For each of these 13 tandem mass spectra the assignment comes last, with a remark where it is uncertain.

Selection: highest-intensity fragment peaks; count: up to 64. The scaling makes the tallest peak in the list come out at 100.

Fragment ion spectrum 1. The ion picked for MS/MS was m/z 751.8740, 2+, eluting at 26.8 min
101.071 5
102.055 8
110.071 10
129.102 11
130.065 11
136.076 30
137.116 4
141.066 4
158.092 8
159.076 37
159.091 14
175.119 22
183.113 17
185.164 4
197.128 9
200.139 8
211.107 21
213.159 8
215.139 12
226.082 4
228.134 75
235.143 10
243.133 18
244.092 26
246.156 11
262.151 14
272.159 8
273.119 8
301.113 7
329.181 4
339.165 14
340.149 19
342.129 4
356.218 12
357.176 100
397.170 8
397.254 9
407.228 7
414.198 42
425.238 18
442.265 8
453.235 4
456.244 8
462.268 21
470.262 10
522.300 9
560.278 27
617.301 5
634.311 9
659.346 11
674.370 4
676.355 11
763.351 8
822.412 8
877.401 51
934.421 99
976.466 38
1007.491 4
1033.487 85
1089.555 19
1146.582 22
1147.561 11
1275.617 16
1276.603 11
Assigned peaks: 175.119 is y1 | 262.151 is y2 | 462.268 is y4 | 634.311 is y5 | 763.351 is y6 | 877.401 is y7 | 934.421 is y8 | 1033.487 is y9 | 1146.582 is y10 | 1275.617 is y11 | 228.134 is b2 | 357.176 is b3 | 470.262 is b4 | 158.092 is y1-NH3 | 211.107 is b2-NH3 | 339.165 is b3-H2O | 340.149 is b3-NH3 | 453.235 is b4-NH3 | 200.139 is a2 | 329.181 is a3 | 442.265 is a4 | 185.164 is internal IV-CO | 213.159 is internal IV | 215.139 is internal EI-CO | 226.082 is internal NE-H2O | 243.133 is internal EI | 244.092 is internal NE | 301.113 is internal GNE | 456.244 is internal NEIV | 102.055 is imm. E
Plausible peptides:
* LNEIVGNED[Carbamidomethyl]TVSR 70%

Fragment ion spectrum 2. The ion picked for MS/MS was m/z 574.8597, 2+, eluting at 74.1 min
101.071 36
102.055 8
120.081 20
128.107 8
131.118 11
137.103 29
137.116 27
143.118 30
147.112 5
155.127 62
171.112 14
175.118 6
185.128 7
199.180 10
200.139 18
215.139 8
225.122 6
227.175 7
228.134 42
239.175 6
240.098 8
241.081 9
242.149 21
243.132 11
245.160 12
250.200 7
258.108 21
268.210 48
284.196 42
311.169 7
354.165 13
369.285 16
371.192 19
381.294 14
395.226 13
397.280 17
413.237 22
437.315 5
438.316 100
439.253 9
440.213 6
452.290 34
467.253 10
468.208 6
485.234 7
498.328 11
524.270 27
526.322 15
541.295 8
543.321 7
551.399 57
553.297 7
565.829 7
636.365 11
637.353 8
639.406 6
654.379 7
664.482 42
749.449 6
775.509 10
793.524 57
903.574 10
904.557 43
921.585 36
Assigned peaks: 155.127 is y1 | 268.210 is y2 | 381.294 is y3 | 438.316 is y4 | 551.399 is y5 | 664.482 is y6 | 793.524 is y7 | 921.585 is y8 | 228.134 is b3 | 485.234 is b5 | 137.116 is y1-H2O | 250.200 is y2-H2O | 775.509 is y7-H2O | 903.574 is y8-H2O | 904.557 is y8-NH3 | 452.290 is y8-H2O^2 | 468.208 is b5-NH3 | 200.139 is a3 | 143.118 is internal GI-CO | 171.112 is internal GI | 199.180 is internal LI-CO | 215.139 is internal EL-CO | 225.122 is internal EL-H2O | 227.175 is internal LI | 240.098 is internal QE-H2O | 242.149 is internal IQ | 243.132 is internal EL | 258.108 is internal QE | 284.196 is internal LIG | 371.192 is internal IQE | 397.280 is internal LIGL | 413.237 is internal ELIG | 101.071 is imm. Q | 102.055 is imm. E
Plausible peptides:
* GGIQELIGLIK[Label:13C(6)15N(2)] 99%
Elemental formula: C46[13C]6H93N11[15N]2O15
Bond coverage: 8 of 10
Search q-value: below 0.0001
Residues the ladder does not order: G1-I3

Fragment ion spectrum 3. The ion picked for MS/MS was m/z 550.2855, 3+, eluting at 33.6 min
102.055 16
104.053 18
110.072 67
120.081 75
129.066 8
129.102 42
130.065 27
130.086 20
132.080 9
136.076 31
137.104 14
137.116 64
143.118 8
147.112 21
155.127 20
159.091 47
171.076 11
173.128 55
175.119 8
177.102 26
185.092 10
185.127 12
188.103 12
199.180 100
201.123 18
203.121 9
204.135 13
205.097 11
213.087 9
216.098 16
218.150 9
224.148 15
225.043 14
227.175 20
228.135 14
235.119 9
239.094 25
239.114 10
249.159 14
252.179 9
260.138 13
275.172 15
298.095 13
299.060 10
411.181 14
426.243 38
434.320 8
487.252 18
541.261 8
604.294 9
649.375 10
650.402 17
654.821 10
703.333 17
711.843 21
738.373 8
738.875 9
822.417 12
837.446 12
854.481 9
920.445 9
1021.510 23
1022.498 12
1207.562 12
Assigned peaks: 147.112 is y1 | 218.150 is y2 | 487.252 is y4 | 920.445 is y7 | 1021.510 is y8 | 1207.562 is y9 | 604.294 is y9^2 | 654.821 is y10^2 | 711.843 is y11^2 | 227.175 is b2 | 129.102 is y1-H2O | 130.086 is y1-NH3 | 201.123 is y2-NH3 | 235.119 is y4-H2O^2 | 703.333 is y11-NH3^2 | 199.180 is a2 | 136.076 is imm. Y | 159.091 is imm. W
Plausible peptides:
* LLNTWTNRYPD[Carbamidomethyl]AK 70%

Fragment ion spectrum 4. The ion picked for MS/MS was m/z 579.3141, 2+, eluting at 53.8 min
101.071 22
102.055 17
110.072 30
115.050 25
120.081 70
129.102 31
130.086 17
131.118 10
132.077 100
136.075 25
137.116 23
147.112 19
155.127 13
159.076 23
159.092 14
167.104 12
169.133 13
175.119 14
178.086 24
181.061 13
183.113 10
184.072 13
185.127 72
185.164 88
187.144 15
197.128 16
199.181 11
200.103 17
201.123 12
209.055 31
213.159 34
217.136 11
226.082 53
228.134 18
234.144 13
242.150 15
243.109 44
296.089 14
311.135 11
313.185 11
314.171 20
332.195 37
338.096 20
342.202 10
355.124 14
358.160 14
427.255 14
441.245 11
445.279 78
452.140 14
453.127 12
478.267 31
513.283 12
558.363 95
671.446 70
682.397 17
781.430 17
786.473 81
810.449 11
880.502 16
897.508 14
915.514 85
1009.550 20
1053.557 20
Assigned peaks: 185.127 is y1 | 332.195 is y2 | 445.279 is y3 | 558.363 is y4 | 671.446 is y5 | 786.473 is y6 | 915.514 is y7 | 243.109 is b2 | 897.508 is y7-H2O | 513.283 is y8-H2O^2 | 226.082 is b2-NH3 | 355.124 is b3-NH3 | 342.202 is internal DII | 358.160 is internal EDI | 101.071 is imm. Q | 102.055 is imm. E | 120.081 is imm. F
Plausible peptides:
* NQEDIILFR[Label:13C(6)15N(4)] 99%
Elemental formula: C45[13C]6H82N10[15N]4O16
Bond coverage: 7 of 8
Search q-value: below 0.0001
Residues the ladder does not order: N1-Q2

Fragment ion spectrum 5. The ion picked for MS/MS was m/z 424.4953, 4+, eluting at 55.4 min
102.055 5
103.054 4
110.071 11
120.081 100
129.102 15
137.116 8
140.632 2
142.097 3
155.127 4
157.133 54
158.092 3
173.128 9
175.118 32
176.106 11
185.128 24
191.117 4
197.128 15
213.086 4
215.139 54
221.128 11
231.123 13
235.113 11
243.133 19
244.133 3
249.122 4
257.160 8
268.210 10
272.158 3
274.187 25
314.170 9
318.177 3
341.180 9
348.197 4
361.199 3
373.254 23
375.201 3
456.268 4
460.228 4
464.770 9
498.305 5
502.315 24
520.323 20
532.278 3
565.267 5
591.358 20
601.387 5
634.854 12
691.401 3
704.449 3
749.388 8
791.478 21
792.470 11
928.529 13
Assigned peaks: 175.118 is y1 | 274.187 is y2 | 373.254 is y3 | 520.323 is y4 | 591.358 is y5 | 704.449 is y6 | 791.478 is y7 | 928.529 is y8 | 464.770 is y8^2 | 634.854 is y11^2 | 691.401 is y12^2 | 185.128 is b2 | 314.170 is b3 | 158.092 is y1-NH3 | 257.160 is y2-NH3 | 502.315 is y4-H2O | 157.133 is a2 | 213.086 is internal PD | 215.139 is internal LE-CO | 243.133 is internal LE | 272.158 is internal SLA | 318.177 is internal AFV | 341.180 is internal PDK | 565.267 is internal PDKHS | 102.055 is imm. E | 110.071 is imm. H | 120.081 is imm. F
Plausible peptides:
* ALELPDKHSLAFVVR 99%
Elemental formula: C78H127N21O21
Bond coverage: 11 of 14
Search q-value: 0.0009
Peptide ends: one end was not made by the enzyme
Residues the ladder does not order: A1-L2, P5-K7

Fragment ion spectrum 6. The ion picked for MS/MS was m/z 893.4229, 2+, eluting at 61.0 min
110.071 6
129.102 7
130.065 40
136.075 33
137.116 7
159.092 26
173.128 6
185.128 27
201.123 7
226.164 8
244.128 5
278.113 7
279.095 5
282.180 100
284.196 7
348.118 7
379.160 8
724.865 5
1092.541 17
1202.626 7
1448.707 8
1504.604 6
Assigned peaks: 185.128 is y1 | 282.180 is y2 | 1092.541 is y9 | 278.113 is b2 | 379.160 is b3 | 136.075 is imm. Y | 159.092 is imm. W
Plausible peptides:
* YNTWEPEENILDPR[Label:13C(6)15N(4)] 65%

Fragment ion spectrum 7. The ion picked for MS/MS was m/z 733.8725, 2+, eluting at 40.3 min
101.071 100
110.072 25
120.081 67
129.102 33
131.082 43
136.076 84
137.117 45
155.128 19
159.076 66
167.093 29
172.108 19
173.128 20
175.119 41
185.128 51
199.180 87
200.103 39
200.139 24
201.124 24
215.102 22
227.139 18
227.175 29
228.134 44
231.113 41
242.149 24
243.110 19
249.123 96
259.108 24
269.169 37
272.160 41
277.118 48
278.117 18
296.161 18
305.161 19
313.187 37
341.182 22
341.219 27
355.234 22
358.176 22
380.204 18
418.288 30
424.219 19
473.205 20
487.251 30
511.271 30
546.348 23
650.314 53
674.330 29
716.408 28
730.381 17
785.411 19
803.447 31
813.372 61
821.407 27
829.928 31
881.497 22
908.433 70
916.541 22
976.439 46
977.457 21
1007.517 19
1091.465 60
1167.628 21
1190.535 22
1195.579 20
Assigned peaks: 155.128 is y1 | 269.169 is y2 | 511.271 is y4 | 674.330 is y5 | 821.407 is y6 | 908.433 is y7 | 1195.579 is y10 | 159.076 is b2 | 272.160 is b3 | 137.117 is y1-H2O | 380.204 is y3-NH3 | 341.182 is b4-H2O | 131.082 is a2 | 101.071 is imm. Q | 120.081 is imm. F | 136.076 is imm. Y
Plausible peptides:
* SALSTVSFYNQNK[Label:13C(6)15N(2)] 99%
Elemental formula: C58[13C]6H99N15[15N]2O22
Bond coverage: 8 of 12
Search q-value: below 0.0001
Residues the ladder does not order: S1-A2, S4-V6, N10-Q11

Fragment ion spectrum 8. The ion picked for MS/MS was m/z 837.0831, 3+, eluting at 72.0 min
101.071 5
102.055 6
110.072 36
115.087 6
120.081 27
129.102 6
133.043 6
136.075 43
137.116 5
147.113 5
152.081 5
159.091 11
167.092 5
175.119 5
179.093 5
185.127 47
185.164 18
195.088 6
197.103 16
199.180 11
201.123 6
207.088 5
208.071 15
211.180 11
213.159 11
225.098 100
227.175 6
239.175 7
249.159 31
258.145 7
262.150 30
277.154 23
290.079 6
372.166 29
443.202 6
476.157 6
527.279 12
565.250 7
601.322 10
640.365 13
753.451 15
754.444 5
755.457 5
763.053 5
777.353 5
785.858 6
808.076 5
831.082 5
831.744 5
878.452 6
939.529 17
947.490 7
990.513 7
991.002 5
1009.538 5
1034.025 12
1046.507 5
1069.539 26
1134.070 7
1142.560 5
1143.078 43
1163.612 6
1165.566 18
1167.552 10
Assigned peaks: 175.119 is y1 | 878.452 is y15^2 | 990.513 is y17^2 | 1034.025 is y18^2 | 1069.539 is y19^2 | 1143.078 is y20^2 | 808.076 is y21^3 | 225.098 is b2 | 372.166 is b3 | 443.202 is b4 | 1134.070 is y20-H2O^2 | 207.088 is b2-H2O | 197.103 is a2 | 831.082 is prec-H2O^3 | 185.127 is internal AL | 199.180 is internal LI-CO | 201.123 is internal IS | 227.175 is internal LI | 110.072 is imm. H | 120.081 is imm. F | 133.043 is imm. C(cam) | 159.091 is imm. W
Plausible peptides:
* SHFASSHALIC[Carbamidomethyl]ISHW[Dioxidation]ILGIGDR 30%

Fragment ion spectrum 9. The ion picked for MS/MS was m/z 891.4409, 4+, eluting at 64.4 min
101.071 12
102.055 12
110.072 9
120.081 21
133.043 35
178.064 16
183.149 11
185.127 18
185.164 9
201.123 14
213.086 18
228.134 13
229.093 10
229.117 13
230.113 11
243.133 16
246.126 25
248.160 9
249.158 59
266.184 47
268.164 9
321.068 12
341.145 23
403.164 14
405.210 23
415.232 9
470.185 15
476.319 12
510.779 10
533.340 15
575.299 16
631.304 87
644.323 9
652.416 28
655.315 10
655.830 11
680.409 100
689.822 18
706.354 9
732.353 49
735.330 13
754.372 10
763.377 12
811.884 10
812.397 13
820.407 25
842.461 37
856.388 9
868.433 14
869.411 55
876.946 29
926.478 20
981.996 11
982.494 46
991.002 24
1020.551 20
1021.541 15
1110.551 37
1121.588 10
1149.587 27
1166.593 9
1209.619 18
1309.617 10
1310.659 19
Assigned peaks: 185.127 is y1 | 405.210 is y3 | 631.304 is y5 | 732.353 is y6 | 869.411 is y7 | 982.494 is y8 | 1110.551 is y9 | 1209.619 is y10 | 1310.659 is y11 | 655.830 is y11^2 | 706.354 is y12^2 | 763.377 is y13^2 | 820.407 is y14^2 | 876.946 is y15^2 | 926.478 is y16^2 | 991.002 is y17^2 | 266.184 is b2 | 476.319 is b4 | 533.340 is b5 | 680.409 is b6 | 1020.551 is b9 | 510.779 is b9^2 | 1149.587 is b10 | 575.299 is b10^2 | 1309.617 is b11 | 655.315 is b11^2 | 735.330 is b12^2 | 856.388 is b14^2 | 754.372 is y13-H2O^2 | 811.884 is y14-NH3^2 | 868.433 is y15-NH3^2 | 981.996 is y17-H2O^2 | 249.158 is b2-NH3 | 652.416 is a6 | 1121.588 is a10 | 201.123 is internal TV | 213.086 is internal PD | 228.134 is internal IN | 229.093 is internal NN | 229.117 is internal EV | 243.133 is internal IE | 268.164 is internal PLG | 321.068 is internal C[Carbamidomethyl]C[Carbamidomethyl] | 341.145 is internal PDQ | 403.164 is internal C[Carbamidomethyl]IE | 415.232 is internal PLGF | 470.185 is internal PDQE | 101.071 is imm. Q | 102.055 is imm. E | 110.072 is imm. H | 120.081 is imm. F | 133.043 is imm. C(cam)
Plausible peptides:
* VR[Label:13C(6)15N(4)]PLGFPDQEC[Carbamidomethyl]C[Carbamidomethyl]IEVINNTTVQLHTPEGYR[Label:13C(6)15N(4)] 99%
Elemental formula: C141[13C]12H240N36[15N]8O49S2
Bond coverage: 23 of 29
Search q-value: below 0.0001
Residues the ladder does not order: V1-R2, P3-L4, P7-Q9, P26-E27, G28-Y29

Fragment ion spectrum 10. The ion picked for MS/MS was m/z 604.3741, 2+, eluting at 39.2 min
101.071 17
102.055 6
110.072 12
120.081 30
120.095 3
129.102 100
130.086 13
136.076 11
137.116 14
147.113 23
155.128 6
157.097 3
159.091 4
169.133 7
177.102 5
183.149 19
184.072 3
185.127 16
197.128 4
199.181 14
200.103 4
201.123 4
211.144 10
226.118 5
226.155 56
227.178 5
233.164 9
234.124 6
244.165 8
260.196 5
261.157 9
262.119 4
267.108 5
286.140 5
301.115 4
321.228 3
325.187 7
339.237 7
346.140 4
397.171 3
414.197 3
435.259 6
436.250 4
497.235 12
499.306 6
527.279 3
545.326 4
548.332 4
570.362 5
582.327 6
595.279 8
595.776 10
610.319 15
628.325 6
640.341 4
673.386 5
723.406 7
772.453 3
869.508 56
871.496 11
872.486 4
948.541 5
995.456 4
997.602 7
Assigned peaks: 147.113 is y1 | 260.196 is y2 | 545.326 is y4 | 673.386 is y5 | 772.453 is y6 | 869.508 is y7 | 435.259 is y7^2 | 997.602 is y8 | 499.306 is y8^2 | 211.144 is b2 | 339.237 is b3 | 948.541 is b8 | 129.102 is y1-H2O | 130.086 is y1-NH3 | 321.228 is b3-H2O | 183.149 is a2 | 325.187 is internal PVQ | 414.197 is internal QD[Carbamidomethyl]L | 497.235 is internal PVQD[Carbamidomethyl] | 527.279 is internal QD[Carbamidomethyl]LI | 610.319 is internal PVQD[Carbamidomethyl]L | 723.406 is internal PVQD[Carbamidomethyl]LI | 101.071 is imm. Q
Plausible peptides:
* LPKPVQD[Carbamidomethyl]LIK 75%

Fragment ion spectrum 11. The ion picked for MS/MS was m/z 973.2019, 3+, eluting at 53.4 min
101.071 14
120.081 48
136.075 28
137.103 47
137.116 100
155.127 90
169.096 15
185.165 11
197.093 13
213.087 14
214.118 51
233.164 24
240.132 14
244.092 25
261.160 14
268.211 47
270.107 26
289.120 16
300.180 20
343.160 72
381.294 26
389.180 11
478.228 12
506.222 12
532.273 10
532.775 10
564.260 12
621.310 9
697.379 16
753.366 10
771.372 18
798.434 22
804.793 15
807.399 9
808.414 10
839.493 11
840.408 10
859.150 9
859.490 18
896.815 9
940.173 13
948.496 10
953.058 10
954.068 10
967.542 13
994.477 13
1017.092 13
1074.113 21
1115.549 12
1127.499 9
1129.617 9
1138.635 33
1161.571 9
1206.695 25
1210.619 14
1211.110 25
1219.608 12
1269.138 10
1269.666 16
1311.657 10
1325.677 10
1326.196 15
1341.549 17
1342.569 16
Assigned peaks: 155.127 is y1 | 268.211 is y2 | 381.294 is y3 | 839.493 is y15^2 | 953.058 is y17^2 | 1017.092 is y18^2 | 1074.113 is y19^2 | 1138.635 is y20^2 | 1206.695 is y21^2 | 859.150 is y22^3 | 940.173 is y24^3 | 214.118 is b2 | 343.160 is b3 | 506.222 is b4 | 771.372 is b6 | 1127.499 is b9 | 564.260 is b9^2 | 1311.657 is b11 | 1219.608 is b21^2 | 1269.138 is b22^2 | 1325.677 is b23^2 | 137.116 is y1-H2O | 1129.617 is y20-H2O^2 | 197.093 is b2-NH3 | 753.366 is b6-H2O | 1210.619 is b21-H2O^2 | 1211.110 is b21-NH3^2 | 478.228 is a4 | 967.542 is prec-NH3^3 | 169.096 is internal PA | 244.092 is internal NE | 300.180 is internal YK[Label:13C(6)15N(2)] | 101.071 is imm. Q | 136.075 is imm. Y | 859.490 is y22^3 iso1
Plausible peptides:
* VNEYK[Label:13C(6)15N(2)]ENQNIAYVSLR[Label:13C(6)15N(4)]PAQTTVLIK[Label:13C(6)15N(2)] 99%
Elemental formula: C111[13C]18H211N27[15N]8O40
Bond coverage: 15 of 24
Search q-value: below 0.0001
Residues the ladder does not order: Y12-T21

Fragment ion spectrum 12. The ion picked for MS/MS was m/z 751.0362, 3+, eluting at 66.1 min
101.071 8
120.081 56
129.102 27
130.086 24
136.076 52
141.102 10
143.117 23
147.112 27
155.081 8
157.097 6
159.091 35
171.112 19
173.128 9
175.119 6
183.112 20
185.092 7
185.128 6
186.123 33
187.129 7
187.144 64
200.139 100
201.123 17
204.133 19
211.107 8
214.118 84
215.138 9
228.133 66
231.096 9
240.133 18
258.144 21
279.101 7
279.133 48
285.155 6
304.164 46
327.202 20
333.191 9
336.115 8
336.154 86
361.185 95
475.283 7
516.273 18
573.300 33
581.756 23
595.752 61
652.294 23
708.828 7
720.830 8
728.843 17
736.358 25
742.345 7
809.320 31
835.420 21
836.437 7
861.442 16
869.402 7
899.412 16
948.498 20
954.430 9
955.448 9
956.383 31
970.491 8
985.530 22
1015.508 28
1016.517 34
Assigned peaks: 147.112 is y1 | 204.133 is y2 | 516.273 is y6 | 573.300 is y7 | 736.358 is y8 | 835.420 is y9 | 948.498 is y10 | 228.133 is b2 | 327.202 is b3 | 809.320 is b7 | 956.383 is b8 | 595.752 is b10^2 | 652.294 is b11^2 | 708.828 is b12^2 | 129.102 is y1-H2O | 130.086 is y1-NH3 | 186.123 is y2-H2O | 258.144 is y3-NH3 | 954.430 is y18-NH3^2 | 211.107 is b2-NH3 | 200.139 is a2 | 155.081 is internal GP | 157.097 is internal PS-CO | 185.092 is internal PS | 101.071 is imm. Q | 120.081 is imm. F | 136.076 is imm. Y
Plausible peptides:
* NLVQC[Carbamidomethyl]GDFPHLLVYGPSGAGK and a sodium ion in place of a proton (+21.982 Da), position not fixed by the fragments 90%

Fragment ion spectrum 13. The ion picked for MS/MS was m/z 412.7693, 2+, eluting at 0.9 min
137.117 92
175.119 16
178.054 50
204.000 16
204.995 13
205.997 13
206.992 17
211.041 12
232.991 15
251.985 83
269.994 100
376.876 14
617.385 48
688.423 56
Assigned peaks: 617.385 is y6 | 688.423 is y7
Plausible peptides:
* K[Label:13C(6)15N(2)]AGAAK[Label:13C(6)15N(2)]PR[Label:13C(6)15N(4)] 85%
Elemental formula: C16[13C]18H63N5[15N]8O9
Bond coverage: 2 of 7
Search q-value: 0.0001
Residues the ladder does not order: G3-R8

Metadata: organism=Homo sapiens. The study seeks nuclear proteins that bind specifically to nucleosomes carrying H2A lysine 119 monoubiquitination. Immobilised unmodified H2A or H2AK119ub1 mononucleosomes were incubated with SILAC light or heavy 293T nuclear extracts, and the pull-downs were combined and analysed in forward and label-swapped reverse experiments, each in duplicate. Recorded for this sample: strain: HEK293T; material: nuclear extract pull-down; extract: mononucleosome pull-down, in-gel digest; bait: H2AK119ub1 mononucleosome and unmodified H2A mononucleosome mixed. Digestion protease: trypsin. The instrument was Q Exactive, and the fragmentation method was HCD.